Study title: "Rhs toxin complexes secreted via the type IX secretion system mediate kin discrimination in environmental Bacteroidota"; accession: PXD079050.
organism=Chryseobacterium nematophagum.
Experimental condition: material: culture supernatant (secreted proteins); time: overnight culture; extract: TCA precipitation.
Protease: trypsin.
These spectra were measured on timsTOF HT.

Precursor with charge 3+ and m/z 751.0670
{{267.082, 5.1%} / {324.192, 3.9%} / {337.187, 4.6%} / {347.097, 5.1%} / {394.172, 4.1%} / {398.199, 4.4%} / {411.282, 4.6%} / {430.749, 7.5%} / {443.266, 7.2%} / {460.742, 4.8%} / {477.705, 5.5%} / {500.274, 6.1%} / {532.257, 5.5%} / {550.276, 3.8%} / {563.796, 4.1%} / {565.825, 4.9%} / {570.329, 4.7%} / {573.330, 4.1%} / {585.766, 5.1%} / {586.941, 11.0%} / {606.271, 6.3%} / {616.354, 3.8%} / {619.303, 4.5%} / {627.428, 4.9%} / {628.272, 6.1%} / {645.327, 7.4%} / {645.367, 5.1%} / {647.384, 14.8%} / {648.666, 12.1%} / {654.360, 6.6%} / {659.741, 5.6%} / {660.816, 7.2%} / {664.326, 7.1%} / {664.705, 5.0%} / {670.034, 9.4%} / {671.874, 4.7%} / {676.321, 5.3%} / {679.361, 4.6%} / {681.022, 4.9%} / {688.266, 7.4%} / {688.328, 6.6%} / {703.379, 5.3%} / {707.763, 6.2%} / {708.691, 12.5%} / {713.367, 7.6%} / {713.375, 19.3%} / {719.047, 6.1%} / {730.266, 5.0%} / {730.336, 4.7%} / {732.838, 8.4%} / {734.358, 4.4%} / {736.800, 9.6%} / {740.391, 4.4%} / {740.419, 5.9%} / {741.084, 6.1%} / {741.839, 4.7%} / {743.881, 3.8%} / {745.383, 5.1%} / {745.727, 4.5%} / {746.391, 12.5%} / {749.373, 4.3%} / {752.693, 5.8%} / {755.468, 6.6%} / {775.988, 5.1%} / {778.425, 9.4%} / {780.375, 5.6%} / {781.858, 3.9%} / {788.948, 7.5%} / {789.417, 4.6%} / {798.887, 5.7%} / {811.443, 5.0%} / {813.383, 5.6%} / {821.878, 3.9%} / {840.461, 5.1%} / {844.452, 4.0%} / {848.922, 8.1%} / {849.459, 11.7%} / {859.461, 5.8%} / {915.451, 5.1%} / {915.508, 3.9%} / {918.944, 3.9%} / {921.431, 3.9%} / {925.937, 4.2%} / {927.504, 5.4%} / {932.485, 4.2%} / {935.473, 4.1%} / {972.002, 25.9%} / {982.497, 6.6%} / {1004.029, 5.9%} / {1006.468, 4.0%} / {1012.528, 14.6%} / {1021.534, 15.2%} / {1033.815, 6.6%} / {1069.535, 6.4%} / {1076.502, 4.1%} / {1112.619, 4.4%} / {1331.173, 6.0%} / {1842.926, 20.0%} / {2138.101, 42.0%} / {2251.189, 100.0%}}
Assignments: y6++ = 324.192, y5-NH3+ = 573.330, y11-NH3++ = 619.303, y6+ = 647.384, y12-NH3++ = 676.321, y18+++ = 681.022, y19+++ = 713.375, parent-NH3+++ = 745.383, y13++ = 749.373, y7+ = 778.425, y14++ = 798.887, y8+ = 849.459, y9+ = 1012.528, y16+ = 1842.926, y19+ = 2138.101, parent+ = 2251.189
Sequences that fit:
1. LPVVFVVENNQYAMGTSVKR	0.90
PTMs: none
Elemental formula: C101H163N27O29S
Explained intensity: 34%
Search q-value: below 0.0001
Measured neutral mass: 2250.179 Da
Order not fixed by the main ion series: F5-V6, E8-Q11, G15-R20